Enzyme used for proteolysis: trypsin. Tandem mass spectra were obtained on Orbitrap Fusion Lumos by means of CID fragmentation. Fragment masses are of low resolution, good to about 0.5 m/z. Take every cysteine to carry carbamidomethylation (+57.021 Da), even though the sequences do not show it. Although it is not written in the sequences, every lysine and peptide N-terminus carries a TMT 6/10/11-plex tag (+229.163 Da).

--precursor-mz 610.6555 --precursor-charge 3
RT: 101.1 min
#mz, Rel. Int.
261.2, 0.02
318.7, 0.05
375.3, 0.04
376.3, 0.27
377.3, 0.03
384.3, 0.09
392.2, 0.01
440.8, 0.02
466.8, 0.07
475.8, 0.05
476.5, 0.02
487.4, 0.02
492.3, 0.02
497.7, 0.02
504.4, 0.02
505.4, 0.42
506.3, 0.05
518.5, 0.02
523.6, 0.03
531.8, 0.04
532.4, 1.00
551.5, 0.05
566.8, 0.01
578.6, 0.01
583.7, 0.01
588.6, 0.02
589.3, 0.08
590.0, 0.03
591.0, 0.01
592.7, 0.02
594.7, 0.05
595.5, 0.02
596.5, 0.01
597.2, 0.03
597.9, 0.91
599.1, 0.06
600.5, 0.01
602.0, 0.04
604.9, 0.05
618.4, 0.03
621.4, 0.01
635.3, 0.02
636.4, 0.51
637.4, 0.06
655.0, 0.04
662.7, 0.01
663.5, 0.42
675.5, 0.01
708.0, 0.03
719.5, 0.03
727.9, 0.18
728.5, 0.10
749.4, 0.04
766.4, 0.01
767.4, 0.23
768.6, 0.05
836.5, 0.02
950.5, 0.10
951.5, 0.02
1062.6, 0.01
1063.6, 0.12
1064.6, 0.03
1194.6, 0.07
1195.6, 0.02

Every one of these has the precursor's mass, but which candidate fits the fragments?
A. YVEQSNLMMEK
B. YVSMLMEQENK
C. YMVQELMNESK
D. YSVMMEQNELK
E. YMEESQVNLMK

A - YVEQSNLMMEK.

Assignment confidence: 99%
Assignments: y3++ at 318.7; y1 at 376.3; y1 13C at 377.3; y4++ at 384.3; b6-H2O++ at 466.8; b6++ at 475.8; y2-H2O at 487.4; y6++ at 497.7; y2 at 505.4; y2 13C at 506.3; b7++ at 532.4; b8++ at 597.9; y3-H2O at 618.4; b3 at 621.4; y3 at 636.4; y3 13C at 637.4; b9++ at 663.5; b10++ at 727.9; y4 at 767.4; y4 13C at 768.6; b6 at 950.5; b6 13C at 951.5; b7 at 1063.6; b7 13C at 1064.6; b8 at 1194.6; b8 13C at 1195.6